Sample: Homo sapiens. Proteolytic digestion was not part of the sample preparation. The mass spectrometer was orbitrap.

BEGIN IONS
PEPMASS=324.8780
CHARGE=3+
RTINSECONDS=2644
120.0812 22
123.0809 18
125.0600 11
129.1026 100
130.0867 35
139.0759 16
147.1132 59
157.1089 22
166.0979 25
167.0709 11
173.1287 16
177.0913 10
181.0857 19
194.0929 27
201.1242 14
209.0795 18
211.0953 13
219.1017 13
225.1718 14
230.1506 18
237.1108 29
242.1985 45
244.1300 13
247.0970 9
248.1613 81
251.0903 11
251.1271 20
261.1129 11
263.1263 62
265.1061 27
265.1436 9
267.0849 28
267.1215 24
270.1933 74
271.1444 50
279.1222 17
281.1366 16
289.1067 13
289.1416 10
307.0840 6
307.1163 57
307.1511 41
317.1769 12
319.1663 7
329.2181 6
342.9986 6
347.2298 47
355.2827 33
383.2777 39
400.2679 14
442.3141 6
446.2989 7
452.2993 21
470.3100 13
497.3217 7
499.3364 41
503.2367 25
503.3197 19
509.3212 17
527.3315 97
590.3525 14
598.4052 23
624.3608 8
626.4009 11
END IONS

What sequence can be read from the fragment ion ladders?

The precursor m/z of 324.8780 at charge 3+ translates to a neutral mass of 971.612 Da.

y series | from C-terminus | start H2O + H+ (19.018):
y1 147.1132: +128.0954 = K
y2 248.1613: +101.0481 = T
y3 347.2298: +99.0685 = V
y4 446.2989: +99.0691 = V
y5 503.3197: +57.0208 = G
y6 590.3525: +87.0328 = S
Mass difference, last y ion to MH+: 382.27 = a gap that this step does not resolve

Starting from a proton (1.007), the b series reads from the N-terminus:
b2 270.1933: +269.1860 = a gap that could be L/I + R
b3 383.2777: +113.0844 = L/I
b4 470.3100: +87.0323 = S
b5 527.3315: +57.0215 = G
b6 626.4009: +99.0694 = V
Remaining mass between the last b ion and MH+ - H2O: 328.21 = a gap that this step does not resolve

Putting the steps together: [gap 269.1860]LSGVVTK. This is not a full sequence. Mass does not tell L from I, so L stands for either.

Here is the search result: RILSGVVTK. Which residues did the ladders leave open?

RI weighs 269.185, for the gap of 269.1860.
The whole peptide comes to 971.613 Da, against 971.612 measured.

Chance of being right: 99%
Annotation:
m/z 147.1132: y1
m/z 248.1613: y2
m/z 347.2298: y3
m/z 446.2989: y4
m/z 503.3197: y5
m/z 590.3525: y6
m/z 270.1933: b2
m/z 383.2777: b3
m/z 470.3100: b4
m/z 527.3315: b5
m/z 626.4009: b6
m/z 129.1026: y1-H2O
m/z 130.0867: y1-NH3
m/z 230.1506: y2-H2O
m/z 329.2181: y3-H2O
m/z 452.2993: b4-H2O
m/z 509.3212: b5-H2O
m/z 242.1985: a2
m/z 355.2827: a3
m/z 442.3141: a4
m/z 499.3364: a5
m/z 598.4052: a6
m/z 244.1300: internal SGV